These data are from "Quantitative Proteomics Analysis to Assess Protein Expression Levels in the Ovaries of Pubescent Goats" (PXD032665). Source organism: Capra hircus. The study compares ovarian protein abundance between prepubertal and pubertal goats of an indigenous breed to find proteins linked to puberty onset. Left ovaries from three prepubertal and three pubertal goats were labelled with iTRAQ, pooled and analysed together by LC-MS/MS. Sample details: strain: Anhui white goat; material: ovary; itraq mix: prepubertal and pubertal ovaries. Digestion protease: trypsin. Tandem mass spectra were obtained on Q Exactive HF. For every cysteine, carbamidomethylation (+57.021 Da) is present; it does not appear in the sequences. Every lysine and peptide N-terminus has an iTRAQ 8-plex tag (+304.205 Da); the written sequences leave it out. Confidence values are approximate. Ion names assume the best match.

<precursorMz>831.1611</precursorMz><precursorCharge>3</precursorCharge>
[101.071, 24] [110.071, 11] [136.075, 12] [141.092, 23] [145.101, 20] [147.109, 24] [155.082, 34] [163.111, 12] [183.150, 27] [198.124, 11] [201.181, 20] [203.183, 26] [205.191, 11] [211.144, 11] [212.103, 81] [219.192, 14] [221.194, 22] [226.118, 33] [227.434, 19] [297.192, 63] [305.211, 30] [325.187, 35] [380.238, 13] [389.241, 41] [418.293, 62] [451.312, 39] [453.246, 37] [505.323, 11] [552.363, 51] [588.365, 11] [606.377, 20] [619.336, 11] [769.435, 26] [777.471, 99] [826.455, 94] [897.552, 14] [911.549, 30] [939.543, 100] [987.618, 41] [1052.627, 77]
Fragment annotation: 451.31 y1 +K, 552.36 y2 +T, 777.47 y4 +PQ, 389.24 y4++, 987.62 y6 +PL, 418.29 b1 +I, 505.32 b2 +S, 606.38 b3 +T, 769.44 b4 +Y, 826.46 b5 +G, 939.54 b6 +L, 1052.63 b7 +L, 380.24 y4-H2O++, 588.37 b3-H2O, 911.55 a6, 155.08 internal PG, 183.15 internal LP-CO, 198.12 internal QP-CO, 211.14 internal LP, 212.10 internal PGG, 226.12 internal QP, 325.19 internal LPGG, 453.25 internal PGGIQ, 101.07 imm(Q), 136.08 imm(Y), 305.21 intact tag
Candidate: ISTYGLLPGGIQPLPQTK (confidence 0.99)
Modified residues: only the fixed ones | Chemical formula: C101[13C]14H191N27[15N]2O31 | Error: -2.3 ppm | Matched intensity: 78% | Bonds covered: 11 of 17 | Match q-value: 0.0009 | Precursor neutral mass: 2490.461 Da